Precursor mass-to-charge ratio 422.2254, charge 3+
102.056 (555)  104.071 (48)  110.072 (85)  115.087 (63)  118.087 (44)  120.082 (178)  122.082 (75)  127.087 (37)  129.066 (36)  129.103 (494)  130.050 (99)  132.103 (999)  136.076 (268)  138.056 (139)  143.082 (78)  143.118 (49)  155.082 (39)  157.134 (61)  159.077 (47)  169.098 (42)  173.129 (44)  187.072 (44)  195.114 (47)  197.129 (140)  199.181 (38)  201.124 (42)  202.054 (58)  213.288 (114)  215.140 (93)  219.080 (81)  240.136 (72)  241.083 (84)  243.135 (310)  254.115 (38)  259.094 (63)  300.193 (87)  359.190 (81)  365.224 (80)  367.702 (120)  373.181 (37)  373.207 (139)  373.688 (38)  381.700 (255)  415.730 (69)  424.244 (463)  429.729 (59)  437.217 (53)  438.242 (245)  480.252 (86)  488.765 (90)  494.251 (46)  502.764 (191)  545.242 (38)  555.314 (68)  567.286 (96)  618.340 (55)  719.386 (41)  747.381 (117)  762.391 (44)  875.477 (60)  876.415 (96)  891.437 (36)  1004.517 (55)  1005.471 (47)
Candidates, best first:
1. KEYRNALEEL - highly likely, 90%
Modified residues: none
Elemental formula: C55H89N15O19
Monoisotopic mass: 1263.6459 Da
Error: +6.7 ppm
Backbone bonds with an ion: 4 of 9
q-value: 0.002
Neutral mass: 1263.654 Da
Stretches of unproven order: K1-A6
Matched peaks: 132.10: y1 +L, 762.39: b6, 381.70: b6(2+), 875.48: b7 +L, 438.24: b7(2+), 1004.52: b8 +E, 502.76: b8(2+), 567.29: b9(2+) +E, 243.14: y2-H2O, 240.14: b2-H2O, 429.73: b7-NH3(2+), 494.25: b8-NH3(2+), 102.06: immonium E, 136.08: immonium Y

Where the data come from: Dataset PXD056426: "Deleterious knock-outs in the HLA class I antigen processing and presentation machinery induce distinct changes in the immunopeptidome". Source organism: Homo sapiens. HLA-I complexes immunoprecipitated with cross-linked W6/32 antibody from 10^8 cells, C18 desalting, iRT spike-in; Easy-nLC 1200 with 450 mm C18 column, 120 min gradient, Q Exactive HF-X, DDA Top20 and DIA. Conditions of this sample: strain: HAP1; material: cultured cells; extract: HLA class I immunopeptides (W6/32 immunoprecipitation). Data were acquired on peptides that had not been treated with a protease. Peptides were fragmented with HCD.